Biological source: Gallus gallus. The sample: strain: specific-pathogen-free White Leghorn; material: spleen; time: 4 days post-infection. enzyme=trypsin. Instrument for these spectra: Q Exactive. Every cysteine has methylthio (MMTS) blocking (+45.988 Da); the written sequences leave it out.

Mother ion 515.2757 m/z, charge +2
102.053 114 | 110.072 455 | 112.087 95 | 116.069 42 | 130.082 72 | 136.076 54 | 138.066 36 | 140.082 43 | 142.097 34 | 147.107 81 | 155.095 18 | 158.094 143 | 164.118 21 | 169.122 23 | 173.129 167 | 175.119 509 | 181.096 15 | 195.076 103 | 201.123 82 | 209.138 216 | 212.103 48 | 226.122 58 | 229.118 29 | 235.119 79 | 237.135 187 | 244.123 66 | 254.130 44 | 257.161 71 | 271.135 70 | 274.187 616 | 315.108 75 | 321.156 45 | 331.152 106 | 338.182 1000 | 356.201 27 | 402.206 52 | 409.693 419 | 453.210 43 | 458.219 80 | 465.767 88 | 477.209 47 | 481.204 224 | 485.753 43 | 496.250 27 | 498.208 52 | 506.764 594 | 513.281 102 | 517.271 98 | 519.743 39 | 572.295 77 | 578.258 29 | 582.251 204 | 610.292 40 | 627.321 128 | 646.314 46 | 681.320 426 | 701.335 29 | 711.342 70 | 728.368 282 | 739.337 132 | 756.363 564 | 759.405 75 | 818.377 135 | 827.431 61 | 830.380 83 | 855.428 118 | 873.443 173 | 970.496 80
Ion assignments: imm R-NH3 (112.087), y1-NH3 (158.094), y1 (175.119), y2-NH3 (257.161), y2 (274.187), b4-NH3 (496.250), precursor-NH3++ (506.764), b4 (513.281), y4 (517.271), b5-NH3 (610.292), b5 (627.321), y5 (646.314), a6 (728.368), b6-NH3 (739.337), b6 (756.363), y6 (759.405), a7 (827.431), b7 (855.428), y7 (873.443)
Proposed sequence: RNLENEVR
Est. probability: 0.99
Chemical formula: C41H72N16O15 | Monoisotopic mass: 1028.5363 Da | Precursor error: +0.5 ppm | Bonds covered: 7 of 7 | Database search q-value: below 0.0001 | Species: Gallus gallus